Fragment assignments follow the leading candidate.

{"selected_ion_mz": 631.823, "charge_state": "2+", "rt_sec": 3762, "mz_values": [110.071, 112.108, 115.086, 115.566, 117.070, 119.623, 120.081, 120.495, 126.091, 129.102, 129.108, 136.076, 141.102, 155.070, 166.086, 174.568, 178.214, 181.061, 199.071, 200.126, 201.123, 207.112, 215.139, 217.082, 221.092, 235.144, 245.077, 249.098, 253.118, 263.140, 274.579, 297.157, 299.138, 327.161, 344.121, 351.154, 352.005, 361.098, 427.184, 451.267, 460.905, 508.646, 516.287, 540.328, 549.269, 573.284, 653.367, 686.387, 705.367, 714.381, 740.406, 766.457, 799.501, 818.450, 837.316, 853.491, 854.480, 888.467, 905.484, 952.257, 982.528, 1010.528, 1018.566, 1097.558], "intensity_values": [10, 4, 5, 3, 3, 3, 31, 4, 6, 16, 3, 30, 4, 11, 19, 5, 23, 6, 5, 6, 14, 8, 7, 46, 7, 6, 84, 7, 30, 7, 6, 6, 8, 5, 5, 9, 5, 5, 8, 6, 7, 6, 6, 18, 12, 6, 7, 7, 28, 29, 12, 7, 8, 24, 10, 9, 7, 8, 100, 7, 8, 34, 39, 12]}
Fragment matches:
ion	m/z
y8	905.484
b2	245.077
a2	217.082
y9	1018.566
b9	1010.528
immonium F	120.081
y2	253.118
b6	714.381
y6	705.367
y7	818.450
y1	166.086
int(IS)	201.123
y5	549.269
b10	1097.558
a9	982.528
b4-H2O	427.184
a6	686.387
int(PAQ)	297.157
Possible peptides:
  DEISLRPAQSF (secure)
PTMs: none | Source protein: Eukaryotic translation initiation factor 4 gamma 2 (EIF4G2, P78344) | Position in protein: 470-480 | Order not fixed by the main ion series: D1-E2, P7-Q9

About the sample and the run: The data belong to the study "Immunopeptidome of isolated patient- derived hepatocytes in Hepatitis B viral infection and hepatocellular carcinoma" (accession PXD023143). Species sampled: Homo sapiens. Sample conditions: extract: HLA-I bound peptides (immunoprecipitation). Enzyme field: none; sample not digested. Spectra were recorded on Orbitrap Fusion Lumos using HCD fragmentation.